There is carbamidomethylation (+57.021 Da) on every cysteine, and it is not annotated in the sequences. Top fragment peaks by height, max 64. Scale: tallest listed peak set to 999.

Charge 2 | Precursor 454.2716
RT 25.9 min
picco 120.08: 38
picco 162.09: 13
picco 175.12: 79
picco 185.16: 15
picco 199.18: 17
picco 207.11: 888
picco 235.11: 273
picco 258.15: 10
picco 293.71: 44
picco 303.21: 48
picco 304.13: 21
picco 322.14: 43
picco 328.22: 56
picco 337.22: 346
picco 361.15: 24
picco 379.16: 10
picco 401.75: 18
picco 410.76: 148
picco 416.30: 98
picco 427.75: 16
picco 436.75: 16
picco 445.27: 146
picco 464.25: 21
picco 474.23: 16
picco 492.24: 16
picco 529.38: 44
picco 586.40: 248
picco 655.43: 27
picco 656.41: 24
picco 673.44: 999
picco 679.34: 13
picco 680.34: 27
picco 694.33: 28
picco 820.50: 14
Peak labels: 120.08 immonium F | 175.12 y1 | 207.11 a2 | 235.11 b2 | 258.15 int(SGL) | 293.71 y5^2 | 303.21 y2 | 304.13 b3-18 | 322.14 b3 | 328.22 y6-18^2 | 337.22 y6^2 | 361.15 b4-18 | 379.16 b4 | 401.75 y7-18^2 | 410.76 y7^2 | 416.30 y3 | 445.27 parent-18^2 | 464.25 a5 | 474.23 b5-18 | 492.24 b5 | 529.38 y4 | 586.40 y5 | 655.43 y6-18 | 656.41 y6-17 | 673.44 y6 | 820.50 y7
Proposed sequence: SFSGLIKR
Est. probability: 99%
Competing matches: none close
Modified residues: none | Elemental formula: C41H70N12O11 | Theoretical neutral mass: 906.5287 Da | Mass error: -0.1 ppm | Intensity explained: 96% | Precursor neutral mass: 906.529 Da

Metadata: Conditions of this sample: run type: standard. The technique used to fragment the peptides was HCD. Material: synthetic peptides.